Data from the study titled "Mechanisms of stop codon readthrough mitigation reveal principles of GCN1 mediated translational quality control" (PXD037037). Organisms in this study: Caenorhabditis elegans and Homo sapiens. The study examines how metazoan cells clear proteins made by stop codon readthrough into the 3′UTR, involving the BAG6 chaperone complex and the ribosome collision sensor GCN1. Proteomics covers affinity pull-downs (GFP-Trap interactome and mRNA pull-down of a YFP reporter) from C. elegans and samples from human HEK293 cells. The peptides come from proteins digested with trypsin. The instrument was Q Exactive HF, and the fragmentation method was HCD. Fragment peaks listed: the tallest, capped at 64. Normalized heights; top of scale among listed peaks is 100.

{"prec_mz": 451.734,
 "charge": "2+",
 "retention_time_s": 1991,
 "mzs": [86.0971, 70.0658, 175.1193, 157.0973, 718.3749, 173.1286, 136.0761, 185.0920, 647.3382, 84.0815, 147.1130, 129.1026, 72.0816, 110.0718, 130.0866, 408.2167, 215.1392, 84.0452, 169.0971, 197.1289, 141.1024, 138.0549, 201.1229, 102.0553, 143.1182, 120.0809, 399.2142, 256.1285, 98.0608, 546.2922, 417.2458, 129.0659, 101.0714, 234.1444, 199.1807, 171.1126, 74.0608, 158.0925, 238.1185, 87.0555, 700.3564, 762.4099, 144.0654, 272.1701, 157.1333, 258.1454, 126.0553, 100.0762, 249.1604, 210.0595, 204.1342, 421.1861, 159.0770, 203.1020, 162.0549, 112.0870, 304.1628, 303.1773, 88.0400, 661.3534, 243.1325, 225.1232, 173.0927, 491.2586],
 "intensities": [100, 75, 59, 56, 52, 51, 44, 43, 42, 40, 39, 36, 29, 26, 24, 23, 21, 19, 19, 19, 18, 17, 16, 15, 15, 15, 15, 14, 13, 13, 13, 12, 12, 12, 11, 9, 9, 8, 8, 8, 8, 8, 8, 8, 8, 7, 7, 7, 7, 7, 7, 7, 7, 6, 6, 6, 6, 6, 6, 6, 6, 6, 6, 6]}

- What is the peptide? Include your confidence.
  SPATELER (confidence 0.99)

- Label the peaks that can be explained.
  70.0658  immonium P
74.0608  immonium T
84.0452  immonium E-H2O
86.0971  immonium L/I
102.0553  immonium E
112.0870  immonium R-NH3
141.1024  internal-PA-CO
157.0973  a2
158.0925  y1-NH3
169.0971  internal-PA
173.0927  internal-AT
175.1193  y1
185.0920  b2
215.1392  internal-EL-CO
225.1232  internal-EL-H2O
238.1185  b3-H2O
243.1325  internal-EL
256.1285  b3
304.1628  y2
399.2142  y7-H2O^2
408.2167  y7^2
417.2458  y3
546.2922  y4
647.3382  y5
700.3564  y6-H2O
718.3749  y6

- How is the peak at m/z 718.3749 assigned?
  At m/z 718.3749: y6, corresponding to the last 6 residues (ATELER), charge 1+.